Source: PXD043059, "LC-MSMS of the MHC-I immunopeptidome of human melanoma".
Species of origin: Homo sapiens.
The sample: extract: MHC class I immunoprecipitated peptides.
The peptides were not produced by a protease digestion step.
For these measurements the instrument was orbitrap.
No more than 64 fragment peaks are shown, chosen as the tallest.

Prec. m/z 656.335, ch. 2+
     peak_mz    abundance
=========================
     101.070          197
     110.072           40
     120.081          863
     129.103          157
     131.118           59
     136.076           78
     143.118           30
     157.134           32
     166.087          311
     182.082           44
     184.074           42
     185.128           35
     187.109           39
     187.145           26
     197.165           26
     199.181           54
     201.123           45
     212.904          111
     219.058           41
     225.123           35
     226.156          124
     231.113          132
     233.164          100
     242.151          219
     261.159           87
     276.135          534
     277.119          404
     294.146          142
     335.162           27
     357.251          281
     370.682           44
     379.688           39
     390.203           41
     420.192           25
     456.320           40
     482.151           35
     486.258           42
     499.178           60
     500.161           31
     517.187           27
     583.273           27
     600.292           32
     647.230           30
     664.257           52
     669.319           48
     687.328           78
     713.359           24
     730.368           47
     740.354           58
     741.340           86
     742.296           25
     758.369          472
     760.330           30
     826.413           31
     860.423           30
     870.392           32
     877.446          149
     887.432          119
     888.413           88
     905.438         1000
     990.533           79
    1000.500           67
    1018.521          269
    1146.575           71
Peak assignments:
- 166.087: y_1 +F
- 294.146: y_2 +Q
- 826.413: y_7
- 486.258: b_4
- 687.328: b_6 +NS
- 758.369: b_7 +A
- 379.688: b_7²⁺
- 905.438: b_8 +F
- 1018.521: b_9 +L
- 1146.575: b_10 +Q
- 276.135: y_2-H2O
- 277.119: y_2-NH3
- 390.203: y_3-NH3
- 583.273: b_5-NH3
- 669.319: b_6-H2O
- 335.162: b_6-H2O²⁺
- 740.354: b_7-H2O
- 741.340: b_7-NH3
- 370.682: b_7-H2O²⁺
- 887.432: b_8-H2O
- 888.413: b_8-NH3
- 877.446: a_8
- 990.533: a_9
- 233.164: int FL-CO
- 242.151: int LQ
- 261.159: int FL
- 101.070: imm Q
- 120.081: imm F
Possible identities: {"KLDENSAFLQF": "confident, 99%"}
PTMs: none | Formula: C60H90N14O19 | Calculated monoisotopic mass: 1310.6507 Da | Bond coverage: 6 of 10 | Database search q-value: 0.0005 | Neutral mass: 1310.655 Da | Stretches of unproven order: K1-E4, N5-S6